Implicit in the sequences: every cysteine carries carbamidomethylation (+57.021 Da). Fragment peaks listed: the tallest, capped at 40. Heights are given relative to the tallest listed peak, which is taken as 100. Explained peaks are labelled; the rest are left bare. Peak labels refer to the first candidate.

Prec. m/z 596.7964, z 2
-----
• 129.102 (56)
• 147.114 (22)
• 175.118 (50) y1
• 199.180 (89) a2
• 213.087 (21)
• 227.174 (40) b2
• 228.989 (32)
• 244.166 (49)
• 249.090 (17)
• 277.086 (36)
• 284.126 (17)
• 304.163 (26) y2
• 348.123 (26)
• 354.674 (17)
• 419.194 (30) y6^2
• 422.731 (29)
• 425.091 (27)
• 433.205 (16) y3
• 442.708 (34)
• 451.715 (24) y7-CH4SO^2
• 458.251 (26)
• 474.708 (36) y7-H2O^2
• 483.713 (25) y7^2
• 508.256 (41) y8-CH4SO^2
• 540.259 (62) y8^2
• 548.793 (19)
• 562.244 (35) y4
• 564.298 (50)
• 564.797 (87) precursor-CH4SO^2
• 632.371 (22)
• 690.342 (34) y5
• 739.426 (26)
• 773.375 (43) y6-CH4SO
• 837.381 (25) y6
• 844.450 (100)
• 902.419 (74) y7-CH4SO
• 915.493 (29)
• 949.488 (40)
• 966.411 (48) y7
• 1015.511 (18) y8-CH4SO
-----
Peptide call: ILEM(ox)KEEER, probability 99%
Modified residues: oxidation on M4
Monoisotopic mass: 1191.5805 Da
Mass error: -1.9 ppm
Bonds covered: 8 of 8
Observed mass: 1191.578 Da
Residues whose order the peaks leave open: none

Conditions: Recorded for this sample: organism: Metallosphaera javensis and Candidatus Micrarchaeota ARM-1; material: whole cells; treatment: co-culture with symbiont ARM-1. Proteolysis: trypsin. Acquisition: HCD on Orbitrap Exploris 480.